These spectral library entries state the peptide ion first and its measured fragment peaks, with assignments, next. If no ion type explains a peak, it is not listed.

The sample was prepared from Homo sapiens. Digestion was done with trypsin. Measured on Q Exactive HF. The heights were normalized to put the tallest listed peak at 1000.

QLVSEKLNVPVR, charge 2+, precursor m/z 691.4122
175.12 , 173 = y1; 197.13 , 195 = int(VP); 214.16 , 529 = a2; 242.15 , 451 = b2; 341.22 , 152 = b3; 371.24 , 215 = y3; 584.35 , 169 = y5; 682.41 , 672 = precursor-H2O^2+;
682.90 , 515 = precursor-NH3^2+; 697.43 , 265 = y6; 825.53 , 287 = y7; 1041.61 , 1000 = y9; 1140.66 , 656 = y10
Probability correct: 0.99

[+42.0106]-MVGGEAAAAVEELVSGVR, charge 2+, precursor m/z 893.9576
157.10 , 43 = int(VG); 175.12 , 406 = y1; 214.12 , 199 = int(VGG); 244.09 , 182 = int(GGE); 258.11 , 49 = int(GEA); 273.13 , 298 = b2; 315.13 , 224 = int(GGEA); 330.15 , 469 = b3;
331.21 , 340 = y3; 343.16 , 522 = int(VGGE); 387.17 , 395 = b4; 418.24 , 469 = y4; 516.21 , 692 = b5; 517.31 , 296 = y5; 565.30 , 45 = y11^2+; 587.25 , 945 = b6;
630.39 , 254 = y6; 658.29 , 597 = b7; 729.33 , 374 = b8; 759.43 , 271 = y7; 800.35 , 246 = b9; 888.48 , 722 = y8; 899.43 , 51 = b10; 987.55 , 582 = y9;
1058.59 , 882 = y10; 1129.62 , 1000 = y11; 1200.66 , 756 = y12; 1271.70 , 528 = y13; 1457.78 , 52 = y15
Probability correct: 0.99

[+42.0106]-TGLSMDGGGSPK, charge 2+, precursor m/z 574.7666
129.10 , 638 = y1-H2O; 130.09 , 121 = y1-NH3; 147.11 , 252 = y1; 183.08 , 1000 = b2-H2O; 201.09 , 85 = b2; 244.17 , 880 = y2; 296.16 , 140 = b3-H2O; 331.20 , 71 = y3;
502.26 , 315 = y6; 617.29 , 500 = y7; 748.33 , 299 = y8; 817.34 , 93 = y9-H2O; 835.36 , 885 = y9; 948.44 , 131 = y10
Probability correct: 0.99